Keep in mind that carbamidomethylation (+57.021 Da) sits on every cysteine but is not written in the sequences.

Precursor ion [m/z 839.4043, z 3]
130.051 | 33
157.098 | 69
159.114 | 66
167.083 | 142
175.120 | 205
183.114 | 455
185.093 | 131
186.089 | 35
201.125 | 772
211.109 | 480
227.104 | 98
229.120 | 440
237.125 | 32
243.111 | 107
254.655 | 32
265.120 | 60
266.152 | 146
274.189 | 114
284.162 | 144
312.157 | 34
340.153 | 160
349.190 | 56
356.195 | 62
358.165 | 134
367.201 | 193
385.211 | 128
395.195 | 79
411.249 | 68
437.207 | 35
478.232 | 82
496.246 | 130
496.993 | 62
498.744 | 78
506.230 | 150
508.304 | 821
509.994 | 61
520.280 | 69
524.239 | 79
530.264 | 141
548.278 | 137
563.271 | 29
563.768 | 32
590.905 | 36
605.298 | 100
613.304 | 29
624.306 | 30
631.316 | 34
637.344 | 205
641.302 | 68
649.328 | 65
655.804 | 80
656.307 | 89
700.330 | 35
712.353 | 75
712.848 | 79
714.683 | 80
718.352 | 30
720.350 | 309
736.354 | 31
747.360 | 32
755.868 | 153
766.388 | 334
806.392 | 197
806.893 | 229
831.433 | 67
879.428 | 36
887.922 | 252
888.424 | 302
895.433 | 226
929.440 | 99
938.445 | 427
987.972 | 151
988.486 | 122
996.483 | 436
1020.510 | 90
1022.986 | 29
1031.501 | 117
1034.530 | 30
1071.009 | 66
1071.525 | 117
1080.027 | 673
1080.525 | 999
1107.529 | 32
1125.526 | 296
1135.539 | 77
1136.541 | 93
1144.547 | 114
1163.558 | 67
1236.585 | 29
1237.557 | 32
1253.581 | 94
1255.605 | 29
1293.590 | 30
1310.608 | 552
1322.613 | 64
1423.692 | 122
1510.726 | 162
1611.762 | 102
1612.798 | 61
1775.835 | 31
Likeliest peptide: Q[Deamidated]VEPSVTYTSLGQETEEEPHVR (99%)
PTMs: deamidation on Q1
Formula: C107H166N28O42
Monoisotopic mass: 2515.1714 Da
Precursor mass error: +7.8 ppm
Explained intensity: 79%
Bond coverage: 20 of 21
Organism: Homo sapiens
What each peak is:
175.12 → y1
274.19 → y2
411.25 → y3
508.30 → y4
254.66 → y4(2+)
637.34 → y5
766.39 → y6
895.43 → y7
996.48 → y8
498.74 → y8(2+)
1125.53 → y9
563.27 → y9(2+)
1253.58 → y10
1310.61 → y11
655.80 → y11(2+)
1423.69 → y12
712.35 → y12(2+)
1510.73 → y13
755.87 → y13(2+)
1611.76 → y14
806.39 → y14(2+)
887.92 → y15(2+)
938.45 → y16(2+)
987.97 → y17(2+)
1031.50 → y18(2+)
1080.03 → y19(2+)
720.35 → y19(3+)
1144.55 → y20(2+)
229.12 → b2
358.17 → b3
1293.59 → y11-NH3
747.36 → y13-NH3(2+)
929.44 → y16-H2O(2+)
1022.99 → y18-NH3(2+)
1071.01 → y19-H2O(2+)
1135.54 → y20-H2O(2+)
211.11 → b2-H2O
340.15 → b3-H2O
437.21 → b4-H2O
524.24 → b5-H2O
201.13 → a2
157.10 → internal PS-CO
167.08 → internal PS-H2O
185.09 → internal PS
186.09 → internal GQ
227.10 → internal EP
237.13 → internal TY-CO
265.12 → internal TY
266.15 → internal PSV-H2O
284.16 → internal PSV
385.21 → internal PSVT
548.28 → internal PSVTY
649.33 → internal PSVTYT
563.77 → y9(2+) 13C
656.31 → y11(2+) 13C
712.85 → y12(2+) 13C
806.89 → y14(2+) 13C
888.42 → y15(2+) 13C
1080.53 → y19(2+) 13C

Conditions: Sample source (organism): Homo sapiens. The method of fragmentation was HCD.